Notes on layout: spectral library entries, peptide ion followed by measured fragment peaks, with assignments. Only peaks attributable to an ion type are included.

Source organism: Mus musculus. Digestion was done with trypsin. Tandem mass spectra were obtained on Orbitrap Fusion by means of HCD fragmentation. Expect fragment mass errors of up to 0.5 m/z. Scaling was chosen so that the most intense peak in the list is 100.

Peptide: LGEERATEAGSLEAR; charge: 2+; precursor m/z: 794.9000
175.23 = 24 <y(1)>, 246.16 = 80 <y(2)>, 272.20 = 11 <a(3)>, 580.99 = 36 <y(11)++>, 645.54 = 100 <y(12)++>,
686.39 = 15 <y(7)-NH3>, 785.66 = 46 <p-H2O++>, 886.46 = 24 <b(8)>, 887.38 = 10 <b(8) isotope>, 933.59 = 12 <y(9)>,
1004.59 = 11 <y(10)>, 1343.61 = 52 <b(13)>, 1344.63 = 32 <b(13) isotope>, 1414.75 = 12 <b(14)>
Reliability: secure

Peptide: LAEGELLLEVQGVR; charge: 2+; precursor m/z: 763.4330
157.07 = 24 <a(2) or y(1)-H2O>, 175.14 = 18 <y(1)>, 185.14 = 33 <b(2)>, 314.14 = 13 <b(3)>, 331.25 = 19 <y(3)>,
459.24 = 21 <y(4)>, 500.19 = 20 <b(5)>, 558.30 = 21 <y(5)>, 613.27 = 25 <b(6)>, 687.36 = 58 <y(6)>,
688.39 = 20 <y(6) isotope>, 726.39 = 19 <b(7)>, 800.42 = 100 <y(7)>, 801.44 = 42 <y(7) isotope>, 913.56 = 77 <y(8)>,
914.55 = 29 <y(8) isotope>, 1026.64 = 54 <y(9)>, 1027.64 = 26 <y(9) isotope>, 1155.72 = 15 <y(10)>, 1212.68 = 35 <y(11)>,
1213.70 = 28 <y(11) isotope>, 1341.69 = 13 <y(12)>
Reliability: secure

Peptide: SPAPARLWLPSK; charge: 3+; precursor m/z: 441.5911
129.02 = 19 <y(1)-H2O or b(3)++>, 157.05 = 26 <a(2)>, 185.01 = 28 <b(2)>, 234.18 = 5 <y(2)>, 238.09 = 6 <b(3)-H2O>,
256.11 = 5 <b(3)>, 313.24 = 8 <y(3)-H2O>, 331.21 = 30 <y(3)>, 412.67 = 42 <y(11)+++>, 444.32 = 6 <y(4)>,
525.44 = 6 <y(9)-H2O++>, 534.44 = 100 <y(9)++>, 569.96 = 54 <y(10)++>, 618.53 = 12 <y(11)++>, 693.37 = 25 <b(7)>,
694.40 = 14 <b(7) isotope>
Reliability: secure